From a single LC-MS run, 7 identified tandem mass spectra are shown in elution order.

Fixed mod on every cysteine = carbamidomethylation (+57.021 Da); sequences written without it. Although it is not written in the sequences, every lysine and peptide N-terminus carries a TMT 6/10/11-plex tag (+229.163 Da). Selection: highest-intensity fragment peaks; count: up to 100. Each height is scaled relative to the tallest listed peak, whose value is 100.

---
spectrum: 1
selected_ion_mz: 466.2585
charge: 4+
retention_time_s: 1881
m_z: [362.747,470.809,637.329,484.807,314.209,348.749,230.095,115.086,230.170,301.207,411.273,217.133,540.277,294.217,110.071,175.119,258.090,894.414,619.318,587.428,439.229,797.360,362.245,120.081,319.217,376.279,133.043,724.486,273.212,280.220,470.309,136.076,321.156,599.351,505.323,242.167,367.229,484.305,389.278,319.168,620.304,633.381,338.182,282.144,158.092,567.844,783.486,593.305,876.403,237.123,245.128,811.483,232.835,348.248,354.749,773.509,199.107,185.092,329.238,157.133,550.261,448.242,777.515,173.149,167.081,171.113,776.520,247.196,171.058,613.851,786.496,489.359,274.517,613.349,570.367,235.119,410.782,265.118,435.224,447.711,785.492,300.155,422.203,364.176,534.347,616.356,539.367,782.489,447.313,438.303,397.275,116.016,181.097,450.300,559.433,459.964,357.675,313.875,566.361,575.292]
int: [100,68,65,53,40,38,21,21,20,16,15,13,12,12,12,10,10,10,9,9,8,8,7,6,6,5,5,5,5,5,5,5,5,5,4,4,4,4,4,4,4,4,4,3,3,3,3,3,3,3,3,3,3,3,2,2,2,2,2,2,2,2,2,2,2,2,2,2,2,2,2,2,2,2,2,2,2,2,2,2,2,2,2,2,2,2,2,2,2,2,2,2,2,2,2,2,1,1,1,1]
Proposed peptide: KHPFPCPTTYR, confident, 99%
Modified residues: only the fixed ones | Formula: C80[13C]8H134N20[15N]2O20S | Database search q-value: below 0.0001
Identified fragments: 175.119 y1, 338.182 y2, 439.229 y3, 540.277 y4, 637.329 y5, 319.168 y5^2+, 797.360 y6, 894.414 y7, 447.711 y7^2+, 587.428 b1, 294.217 b1^2+, 724.486 b2, 362.747 b2^2+, 242.167 b2^3+, 411.273 b3^2+, 274.517 b3^3+, 484.807 b4^2+, 613.349 b6^2+, 158.092 y1-NH3, 321.156 y2-NH3, 422.203 y3-NH3, 619.318 y5-H2O, 620.304 y5-NH3, 876.403 y7-H2O, 559.433 a1, 171.113 int PT-CO, 181.097 int PT-H2O, 199.107 int PT, 217.133 int PF-CO, 230.095 int PC-CO, 235.119 int HP, 237.123 int TY-CO, 245.128 int PF, 258.090 int PC, 265.118 int TY, 282.144 int PTT-H2O, 300.155 int PTT, 110.071 imm(H), 120.081 imm(F), 133.043 imm(C(cam)), 136.076 imm(Y), 230.170 intact tag, 613.851 b6^2+ isotope

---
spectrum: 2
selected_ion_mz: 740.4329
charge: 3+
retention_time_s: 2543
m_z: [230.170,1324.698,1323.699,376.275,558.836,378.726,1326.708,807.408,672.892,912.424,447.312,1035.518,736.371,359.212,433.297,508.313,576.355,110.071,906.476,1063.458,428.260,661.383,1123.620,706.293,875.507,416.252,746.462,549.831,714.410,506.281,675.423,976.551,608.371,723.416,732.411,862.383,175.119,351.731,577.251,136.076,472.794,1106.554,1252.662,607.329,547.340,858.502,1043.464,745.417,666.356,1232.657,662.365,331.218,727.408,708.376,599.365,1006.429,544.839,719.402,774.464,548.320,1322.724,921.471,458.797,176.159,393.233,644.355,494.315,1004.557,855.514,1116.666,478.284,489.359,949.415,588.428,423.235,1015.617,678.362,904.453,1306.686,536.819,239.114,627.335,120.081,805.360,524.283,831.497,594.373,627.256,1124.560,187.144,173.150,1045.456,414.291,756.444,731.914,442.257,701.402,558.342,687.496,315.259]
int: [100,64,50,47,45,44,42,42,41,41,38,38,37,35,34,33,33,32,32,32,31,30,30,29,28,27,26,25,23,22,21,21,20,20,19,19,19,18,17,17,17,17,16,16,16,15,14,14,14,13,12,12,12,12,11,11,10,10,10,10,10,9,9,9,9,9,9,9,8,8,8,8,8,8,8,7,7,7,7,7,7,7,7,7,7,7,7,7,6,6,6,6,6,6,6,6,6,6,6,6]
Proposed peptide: KDEIATVETINNGK, confident, 99%
Modified residues: only the fixed ones | Formula: C88[13C]12H170N21[15N]3O31 | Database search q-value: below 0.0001
Identified fragments: 376.275 y1, 433.297 y2, 547.340 y3, 661.383 y4, 774.464 y5, 875.507 y6, 1004.557 y7, 351.731 b2^2+, 831.497 b3, 416.252 b3^2+, 472.794 b4^2+, 1015.617 b5, 508.313 b5^2+, 1116.666 b6, 558.836 b6^2+, 608.371 b7^2+, 672.892 b8^2+, 723.416 b9^2+, 644.355 y4-NH3, 549.831 b6-H2O^2+, 599.365 b7-H2O^2+, 714.410 b9-H2O^2+, 230.170 intact tag
Further peaks fit a co-eluting peptide: EFTEAVEAK (2+), giving 447.312 y2, 506.281 b2, 576.355 y3, 607.329 b3, 675.423 y4, 736.371 b4, 746.462 y5, 807.408 b5, 906.476 b6, 976.551 y7, 1035.518 b7, 1106.554 b8, 1123.620 y8

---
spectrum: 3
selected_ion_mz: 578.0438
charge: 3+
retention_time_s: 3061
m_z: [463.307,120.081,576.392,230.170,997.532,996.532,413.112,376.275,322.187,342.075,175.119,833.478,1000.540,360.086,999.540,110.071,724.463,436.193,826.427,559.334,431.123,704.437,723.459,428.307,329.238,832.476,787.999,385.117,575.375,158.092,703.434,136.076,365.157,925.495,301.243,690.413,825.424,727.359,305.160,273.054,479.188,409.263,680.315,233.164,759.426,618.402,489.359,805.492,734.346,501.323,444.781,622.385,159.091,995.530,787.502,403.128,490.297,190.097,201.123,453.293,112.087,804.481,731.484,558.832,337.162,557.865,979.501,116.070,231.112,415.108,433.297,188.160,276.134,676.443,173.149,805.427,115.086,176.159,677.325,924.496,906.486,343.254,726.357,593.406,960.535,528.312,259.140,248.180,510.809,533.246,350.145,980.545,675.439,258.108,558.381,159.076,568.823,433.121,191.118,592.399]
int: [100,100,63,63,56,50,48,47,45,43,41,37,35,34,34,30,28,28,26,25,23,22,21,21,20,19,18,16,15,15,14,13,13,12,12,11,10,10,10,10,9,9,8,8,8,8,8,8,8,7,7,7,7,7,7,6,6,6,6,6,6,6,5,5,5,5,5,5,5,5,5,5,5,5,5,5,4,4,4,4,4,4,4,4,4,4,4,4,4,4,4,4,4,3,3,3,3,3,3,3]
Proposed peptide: TKEALLELK, fairly confident, 90%
Modified residues: only the fixed ones | Formula: C71[13C]12H145N14[15N]3O21 | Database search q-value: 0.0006
Identified fragments: 376.275 y1, 489.359 y2, 618.402 y3, 731.484 y4, 409.263 b3^2+, 444.781 b4^2+, 501.323 b5^2+, 557.865 b6^2+, 622.385 b7^2+, 230.170 intact tag

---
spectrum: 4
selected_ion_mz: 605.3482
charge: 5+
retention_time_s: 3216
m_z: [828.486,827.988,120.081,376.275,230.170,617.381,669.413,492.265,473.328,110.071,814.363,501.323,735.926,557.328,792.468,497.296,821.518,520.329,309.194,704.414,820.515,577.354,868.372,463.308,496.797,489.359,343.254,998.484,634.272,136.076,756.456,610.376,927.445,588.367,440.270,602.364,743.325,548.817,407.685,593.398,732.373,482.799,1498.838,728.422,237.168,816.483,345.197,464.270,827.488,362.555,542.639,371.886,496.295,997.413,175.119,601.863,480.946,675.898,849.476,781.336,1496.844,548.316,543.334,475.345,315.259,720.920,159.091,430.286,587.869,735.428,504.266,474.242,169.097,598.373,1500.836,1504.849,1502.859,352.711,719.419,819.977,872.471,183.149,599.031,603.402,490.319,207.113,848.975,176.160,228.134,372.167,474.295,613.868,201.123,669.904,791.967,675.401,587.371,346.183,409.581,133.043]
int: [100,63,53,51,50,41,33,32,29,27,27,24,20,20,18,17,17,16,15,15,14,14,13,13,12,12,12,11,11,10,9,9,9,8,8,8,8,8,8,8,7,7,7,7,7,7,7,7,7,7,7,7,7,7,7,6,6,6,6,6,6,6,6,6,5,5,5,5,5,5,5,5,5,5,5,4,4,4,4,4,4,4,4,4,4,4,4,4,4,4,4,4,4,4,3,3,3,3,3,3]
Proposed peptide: EYKPHLVDQGAMLLNVSGHVK, confident, 99%
Modified residues: only the fixed ones | Formula: C128[13C]12H227N32[15N]3O36S | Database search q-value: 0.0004
Identified fragments: 376.275 y1, 475.345 y2, 756.456 y5, 598.373 y9^2+, 440.270 b3^2+, 557.328 b5^2+, 371.886 b5^3+, 613.868 b6^2+, 409.581 b6^3+, 720.920 b8^2+, 480.946 b8^3+, 542.639 b10^3+, 848.975 b11^2+, 504.266 b2-H2O, 548.316 b5-H2O^2+, 548.817 b5-NH3^2+, 110.071 imm(H), 136.076 imm(Y), 230.170 intact tag, 849.476 b11^2+ isotope

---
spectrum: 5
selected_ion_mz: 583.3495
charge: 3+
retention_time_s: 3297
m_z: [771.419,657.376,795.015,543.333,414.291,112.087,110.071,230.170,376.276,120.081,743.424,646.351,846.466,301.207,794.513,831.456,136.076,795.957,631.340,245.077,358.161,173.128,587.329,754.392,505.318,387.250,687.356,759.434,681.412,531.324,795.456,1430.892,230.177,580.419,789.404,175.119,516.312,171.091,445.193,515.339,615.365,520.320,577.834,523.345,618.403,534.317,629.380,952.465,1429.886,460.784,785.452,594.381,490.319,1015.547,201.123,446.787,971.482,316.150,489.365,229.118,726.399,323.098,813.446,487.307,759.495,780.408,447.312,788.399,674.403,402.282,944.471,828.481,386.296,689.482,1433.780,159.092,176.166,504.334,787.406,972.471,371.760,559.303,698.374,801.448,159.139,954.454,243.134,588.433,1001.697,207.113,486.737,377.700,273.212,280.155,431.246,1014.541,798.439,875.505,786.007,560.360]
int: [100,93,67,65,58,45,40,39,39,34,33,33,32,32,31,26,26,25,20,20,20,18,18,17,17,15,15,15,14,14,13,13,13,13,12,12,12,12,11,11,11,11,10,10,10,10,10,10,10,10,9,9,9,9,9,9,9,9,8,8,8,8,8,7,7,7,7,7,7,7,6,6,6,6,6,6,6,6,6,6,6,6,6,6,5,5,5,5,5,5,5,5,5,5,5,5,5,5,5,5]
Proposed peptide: KGEFFSAFK, fairly confident, 90%
Modified residues: only the fixed ones | Formula: C76[13C]12H133N14[15N]3O19 | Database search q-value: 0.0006
Identified fragments: 376.276 y1, 523.345 y2, 594.381 y3, 681.412 y4, 828.481 y5, 387.250 b3^2+, 460.784 b4^2+, 534.317 b5^2+, 577.834 b6^2+, 120.081 imm(F), 230.170 intact tag

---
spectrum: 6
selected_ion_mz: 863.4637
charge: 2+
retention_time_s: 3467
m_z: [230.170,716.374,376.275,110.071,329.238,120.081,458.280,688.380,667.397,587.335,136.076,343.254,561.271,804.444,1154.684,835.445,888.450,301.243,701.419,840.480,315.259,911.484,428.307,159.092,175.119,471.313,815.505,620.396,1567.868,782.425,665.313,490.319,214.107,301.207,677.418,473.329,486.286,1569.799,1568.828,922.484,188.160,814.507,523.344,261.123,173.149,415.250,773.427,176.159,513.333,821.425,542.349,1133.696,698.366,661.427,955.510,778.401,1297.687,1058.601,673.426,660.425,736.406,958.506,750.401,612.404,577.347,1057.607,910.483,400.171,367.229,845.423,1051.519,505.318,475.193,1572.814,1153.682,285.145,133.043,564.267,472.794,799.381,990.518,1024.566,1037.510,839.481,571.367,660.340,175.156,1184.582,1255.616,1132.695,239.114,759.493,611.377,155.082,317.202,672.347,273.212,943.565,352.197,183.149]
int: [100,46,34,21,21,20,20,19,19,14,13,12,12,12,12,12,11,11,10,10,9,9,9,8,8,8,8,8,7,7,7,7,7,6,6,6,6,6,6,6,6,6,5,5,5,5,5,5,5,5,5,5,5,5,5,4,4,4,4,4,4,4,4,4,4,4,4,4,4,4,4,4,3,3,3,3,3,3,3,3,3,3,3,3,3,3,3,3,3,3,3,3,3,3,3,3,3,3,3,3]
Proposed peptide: LQAFDWGSSEK, confident, 99%
Modified residues: only the fixed ones | Formula: C73[13C]8H122N16[15N]2O23 | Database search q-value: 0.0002
Identified fragments: 376.275 y1, 505.318 y2, 736.406 y5, 922.484 y6, 1037.510 y7, 1184.582 y8, 1255.616 y9, 343.254 b1, 471.313 b2, 542.349 b3, 804.444 b5, 990.518 b6, 315.259 a1, 120.081 imm(F), 159.092 imm(W), 230.170 intact tag

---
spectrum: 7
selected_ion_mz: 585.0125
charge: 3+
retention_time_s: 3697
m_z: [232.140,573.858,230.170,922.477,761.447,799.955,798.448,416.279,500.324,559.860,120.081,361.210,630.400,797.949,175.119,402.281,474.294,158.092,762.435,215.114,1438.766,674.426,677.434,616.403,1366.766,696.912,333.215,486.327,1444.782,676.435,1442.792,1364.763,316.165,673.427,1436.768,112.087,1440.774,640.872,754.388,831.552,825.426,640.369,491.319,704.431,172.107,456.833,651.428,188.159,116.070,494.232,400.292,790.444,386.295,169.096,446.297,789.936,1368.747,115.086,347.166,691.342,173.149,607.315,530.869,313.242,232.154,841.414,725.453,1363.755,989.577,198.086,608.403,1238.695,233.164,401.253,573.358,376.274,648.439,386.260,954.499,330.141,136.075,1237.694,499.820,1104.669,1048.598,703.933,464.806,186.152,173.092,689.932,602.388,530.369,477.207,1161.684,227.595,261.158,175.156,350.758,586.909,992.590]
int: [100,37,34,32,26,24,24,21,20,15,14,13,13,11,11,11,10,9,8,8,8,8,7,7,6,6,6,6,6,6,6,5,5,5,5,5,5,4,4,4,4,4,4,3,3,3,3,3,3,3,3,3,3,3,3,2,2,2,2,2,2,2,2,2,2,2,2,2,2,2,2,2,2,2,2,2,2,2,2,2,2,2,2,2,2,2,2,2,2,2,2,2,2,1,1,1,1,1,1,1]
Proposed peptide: MLKPAFIFDGR, confident, 99%
Modified residues: only the fixed ones | Formula: C77[13C]8H135N17[15N]2O18S | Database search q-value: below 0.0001
Identified fragments: 175.119 y1, 232.140 y2, 347.166 y3, 494.232 y4, 607.315 y5, 754.388 y6, 825.426 y7, 922.477 y8, 640.369 y9^2+, 696.912 y10^2+, 361.210 b1, 474.294 b2, 831.552 b3, 416.279 b3^2+, 464.806 b4^2+, 500.324 b5^2+, 573.858 b6^2+, 630.400 b7^2+, 703.933 b8^2+, 761.447 b9^2+, 158.092 y1-NH3, 215.114 y2-NH3, 330.141 y3-NH3, 477.207 y4-NH3, 491.319 b5-H2O^2+, 333.215 a1, 446.297 a2, 169.096 int PA, 233.164 int FI-CO, 261.158 int FI, 316.165 int PAF, 673.427 int KPAF, 691.342 int PAFIFD, 112.087 imm(R-NH3), 120.081 imm(F), 230.170 intact tag, 640.872 y9^2+ isotope

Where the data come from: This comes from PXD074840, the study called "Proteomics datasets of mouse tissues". The sample comes from Mus musculus. Conditions of this sample: strain: C57BL/6N; sex: male and female mixed in TMT set. Digestion enzyme: trypsin. Fragmentation by HCD; spectra measured on Orbitrap Exploris 240.